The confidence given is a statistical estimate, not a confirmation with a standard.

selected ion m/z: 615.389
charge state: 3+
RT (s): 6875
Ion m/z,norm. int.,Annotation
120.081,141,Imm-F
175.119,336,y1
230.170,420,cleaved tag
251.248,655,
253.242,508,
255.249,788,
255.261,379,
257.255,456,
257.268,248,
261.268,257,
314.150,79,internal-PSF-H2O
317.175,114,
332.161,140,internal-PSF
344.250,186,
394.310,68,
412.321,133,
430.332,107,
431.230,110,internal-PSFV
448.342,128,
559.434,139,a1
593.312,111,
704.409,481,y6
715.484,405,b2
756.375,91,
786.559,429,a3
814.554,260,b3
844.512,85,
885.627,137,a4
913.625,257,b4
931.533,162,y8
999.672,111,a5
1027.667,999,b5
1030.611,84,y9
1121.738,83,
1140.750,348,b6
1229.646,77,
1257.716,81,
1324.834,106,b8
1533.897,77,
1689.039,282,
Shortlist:
1. [TMT6plex]-K[TMT6plex]QVVNIPSFVVR	high
Elemental formula: C80[13C]8H148N20[15N]2O20
Theoretical neutral mass: 1843.1449 Da
Matched intensity: 51%
Cleavages seen: 7 of 11
Precursor neutral mass: 1843.145 Da

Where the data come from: Biological source: Cyprinodon variegatus. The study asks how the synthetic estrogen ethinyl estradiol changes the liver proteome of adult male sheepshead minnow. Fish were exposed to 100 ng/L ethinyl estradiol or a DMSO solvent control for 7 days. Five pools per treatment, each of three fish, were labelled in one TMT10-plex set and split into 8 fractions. Experimental condition: run type: fraction series; material: liver; sex: male; TMT mix: 5 ethinyl estradiol 100 ng/L pools and 5 solvent control (DMSO) pools; time: 7 days exposure. Peptides were produced with trypsin as the protease. The experiment used LTQ Orbitrap Elite as its mass spectrometer.